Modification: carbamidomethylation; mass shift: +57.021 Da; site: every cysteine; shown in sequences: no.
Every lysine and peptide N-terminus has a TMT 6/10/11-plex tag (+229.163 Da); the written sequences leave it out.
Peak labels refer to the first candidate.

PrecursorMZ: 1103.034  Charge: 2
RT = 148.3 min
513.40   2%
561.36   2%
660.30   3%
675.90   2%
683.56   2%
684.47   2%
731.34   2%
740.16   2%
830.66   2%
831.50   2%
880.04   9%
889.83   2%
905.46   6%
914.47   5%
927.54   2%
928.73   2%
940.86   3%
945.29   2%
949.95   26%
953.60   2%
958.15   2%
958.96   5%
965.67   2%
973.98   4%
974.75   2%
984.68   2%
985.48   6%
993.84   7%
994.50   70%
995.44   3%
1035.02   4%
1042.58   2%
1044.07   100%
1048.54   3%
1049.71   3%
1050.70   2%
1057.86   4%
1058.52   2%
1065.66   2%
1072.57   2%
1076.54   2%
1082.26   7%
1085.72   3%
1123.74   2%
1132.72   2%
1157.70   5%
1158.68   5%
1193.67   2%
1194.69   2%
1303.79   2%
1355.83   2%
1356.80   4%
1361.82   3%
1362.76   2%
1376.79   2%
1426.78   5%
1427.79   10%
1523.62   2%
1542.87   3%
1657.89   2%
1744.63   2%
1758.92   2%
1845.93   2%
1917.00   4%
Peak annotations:
mz,ion
1048.54,y11
683.56,b5
927.54,b7 +DE
1157.70,b9 +DD
1355.83,b11 +PT
1426.78,b12 +A
Top candidate: LGLGIDEDDPTADDTSAAVT (very likely)
Monoisotopic mass: 2204.0535 Da; Share of listed intensity explained: 5%; Protein: Heat shock protein HSP 90-alpha (HSP90AA1, P07900); Organism: Homo sapiens; Measured neutral mass: 2204.053 Da

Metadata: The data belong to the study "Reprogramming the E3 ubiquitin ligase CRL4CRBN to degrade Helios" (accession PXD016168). Organism(s): Homo sapiens. Cleavage enzyme: trypsin. For these measurements the instrument was Orbitrap Fusion Lumos and fragmentation was done by CID. Low-resolution MS/MS; allow 0.5 m/z on fragment masses.